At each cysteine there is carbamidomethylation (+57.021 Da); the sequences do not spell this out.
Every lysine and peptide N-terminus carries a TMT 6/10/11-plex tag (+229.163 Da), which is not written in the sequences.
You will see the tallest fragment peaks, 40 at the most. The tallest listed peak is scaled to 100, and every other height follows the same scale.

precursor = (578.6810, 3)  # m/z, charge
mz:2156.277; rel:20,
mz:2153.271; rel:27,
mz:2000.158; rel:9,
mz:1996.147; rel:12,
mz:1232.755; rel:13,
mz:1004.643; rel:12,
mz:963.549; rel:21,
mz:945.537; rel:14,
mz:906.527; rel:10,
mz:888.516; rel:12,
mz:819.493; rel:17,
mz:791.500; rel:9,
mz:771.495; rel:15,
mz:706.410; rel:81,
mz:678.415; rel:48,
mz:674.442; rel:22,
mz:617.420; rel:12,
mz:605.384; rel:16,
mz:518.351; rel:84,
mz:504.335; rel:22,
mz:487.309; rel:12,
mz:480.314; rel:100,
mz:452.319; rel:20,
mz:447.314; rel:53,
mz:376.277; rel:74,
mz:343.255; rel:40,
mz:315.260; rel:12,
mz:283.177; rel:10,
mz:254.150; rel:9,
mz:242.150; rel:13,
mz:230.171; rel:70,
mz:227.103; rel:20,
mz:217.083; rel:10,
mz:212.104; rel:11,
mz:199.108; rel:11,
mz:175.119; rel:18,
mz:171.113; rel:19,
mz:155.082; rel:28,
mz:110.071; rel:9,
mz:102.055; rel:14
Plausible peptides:
#1 LHPELSGPGVAAK | almost certain, 99%
Modifications: only the fixed ones; Calculated monoisotopic mass: 1733.0241 Da; Share of listed intensity explained: 82%; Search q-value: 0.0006; Organism: Homo sapiens; Observed mass: 1733.021 Da; Order not shown by the fragments: P3-E4
Peak identities:
  376.277 y1
  447.314 y2
  518.351 y3
  617.420 y4
  674.442 y5
  771.495 y6
  343.255 b1
  480.314 b2
  706.410 b4
  819.493 b5
  906.527 b6
  963.549 b7
  888.516 b6-H2O
  945.537 b7-H2O
  315.260 a1
  452.319 a2
  678.415 a4
  791.500 a5
  155.082 int. GP
  171.113 int. VA
  199.108 int. PE-CO
  212.104 int. GPG
  227.103 int. PE
  242.150 int. VAA
  254.150 int. PGV
  102.055 immonium E
  110.071 immonium H
  230.171 whole tag

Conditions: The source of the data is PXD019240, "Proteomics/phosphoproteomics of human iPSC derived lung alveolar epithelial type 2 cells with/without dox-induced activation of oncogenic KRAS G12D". The sample comes from Homo sapiens. Experimental condition: strain: iPSC line with NKX2-1 GFP and SFTPC tdTomato reporters; material: iPSC-derived alveolar epithelial type 2 cells; genotype: doxycycline-inducible KRAS G12D in AAVS1; extract: whole proteome; tmt mix: doxycycline vs vehicle. The digest was prepared with trypsin. Instrument = Q Exactive HF-X. Fragment peaks have been charge-reduced to 1+ wherever their charge could be determined.